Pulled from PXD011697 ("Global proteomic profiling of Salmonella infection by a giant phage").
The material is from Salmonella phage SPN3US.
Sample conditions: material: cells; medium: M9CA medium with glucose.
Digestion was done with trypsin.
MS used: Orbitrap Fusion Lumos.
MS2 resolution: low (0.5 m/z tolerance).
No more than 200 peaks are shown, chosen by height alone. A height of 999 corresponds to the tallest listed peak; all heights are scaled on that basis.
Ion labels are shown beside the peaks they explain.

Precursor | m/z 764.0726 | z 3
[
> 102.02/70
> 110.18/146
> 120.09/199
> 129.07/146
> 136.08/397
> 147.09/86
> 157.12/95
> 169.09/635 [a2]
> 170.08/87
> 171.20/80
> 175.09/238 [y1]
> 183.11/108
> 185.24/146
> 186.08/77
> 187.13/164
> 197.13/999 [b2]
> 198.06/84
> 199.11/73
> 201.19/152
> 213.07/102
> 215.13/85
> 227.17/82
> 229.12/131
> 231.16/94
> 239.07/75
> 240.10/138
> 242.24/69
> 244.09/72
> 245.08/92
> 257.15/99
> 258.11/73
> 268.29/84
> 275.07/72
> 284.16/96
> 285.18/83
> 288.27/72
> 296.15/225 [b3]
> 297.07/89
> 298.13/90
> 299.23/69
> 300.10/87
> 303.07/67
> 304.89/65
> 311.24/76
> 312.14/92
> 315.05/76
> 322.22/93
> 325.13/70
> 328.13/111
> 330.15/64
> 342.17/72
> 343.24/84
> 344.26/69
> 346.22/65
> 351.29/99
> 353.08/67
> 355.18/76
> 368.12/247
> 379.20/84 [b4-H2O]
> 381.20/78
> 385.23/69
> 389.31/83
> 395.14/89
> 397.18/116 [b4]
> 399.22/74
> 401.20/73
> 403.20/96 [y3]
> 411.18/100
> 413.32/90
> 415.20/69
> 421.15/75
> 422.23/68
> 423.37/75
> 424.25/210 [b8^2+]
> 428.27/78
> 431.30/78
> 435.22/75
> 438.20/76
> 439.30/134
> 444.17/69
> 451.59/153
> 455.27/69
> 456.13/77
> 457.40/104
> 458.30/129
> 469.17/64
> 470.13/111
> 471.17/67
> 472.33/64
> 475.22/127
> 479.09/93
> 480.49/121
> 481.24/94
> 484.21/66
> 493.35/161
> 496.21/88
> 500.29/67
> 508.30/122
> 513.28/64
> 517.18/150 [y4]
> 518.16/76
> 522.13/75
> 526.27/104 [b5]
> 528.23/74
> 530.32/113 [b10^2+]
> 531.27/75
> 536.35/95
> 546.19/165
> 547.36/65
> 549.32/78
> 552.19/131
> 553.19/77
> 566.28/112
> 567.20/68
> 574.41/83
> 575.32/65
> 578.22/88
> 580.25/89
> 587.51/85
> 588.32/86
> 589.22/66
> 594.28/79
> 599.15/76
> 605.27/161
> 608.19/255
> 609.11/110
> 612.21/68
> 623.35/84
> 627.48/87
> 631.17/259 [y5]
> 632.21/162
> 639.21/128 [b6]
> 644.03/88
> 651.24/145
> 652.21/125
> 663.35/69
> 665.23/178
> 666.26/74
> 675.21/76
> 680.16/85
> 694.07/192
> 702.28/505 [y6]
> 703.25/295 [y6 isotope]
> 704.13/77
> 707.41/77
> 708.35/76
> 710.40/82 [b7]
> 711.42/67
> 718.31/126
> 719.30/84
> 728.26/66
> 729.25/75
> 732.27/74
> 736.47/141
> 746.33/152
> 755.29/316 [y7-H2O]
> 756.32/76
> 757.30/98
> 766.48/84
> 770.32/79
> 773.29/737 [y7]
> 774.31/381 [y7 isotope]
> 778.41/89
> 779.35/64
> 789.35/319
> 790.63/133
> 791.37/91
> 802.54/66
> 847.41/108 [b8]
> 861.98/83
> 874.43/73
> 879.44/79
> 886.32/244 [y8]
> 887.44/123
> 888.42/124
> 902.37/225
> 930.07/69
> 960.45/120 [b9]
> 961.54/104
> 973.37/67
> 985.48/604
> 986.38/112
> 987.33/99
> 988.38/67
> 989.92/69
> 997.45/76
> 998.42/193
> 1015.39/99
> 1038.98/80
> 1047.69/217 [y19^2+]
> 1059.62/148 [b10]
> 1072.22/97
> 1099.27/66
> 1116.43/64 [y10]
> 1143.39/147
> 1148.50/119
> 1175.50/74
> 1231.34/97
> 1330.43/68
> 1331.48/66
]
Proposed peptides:
1. (+26.02)-VAVTELAHIVDETLAANNLDR [fairly confident]
Modifications: an acetaldehyde adduct on the N-terminus | Precursor error: -0.2 ppm | Matched intensity: 27% | Bonds covered: 17 of 20 | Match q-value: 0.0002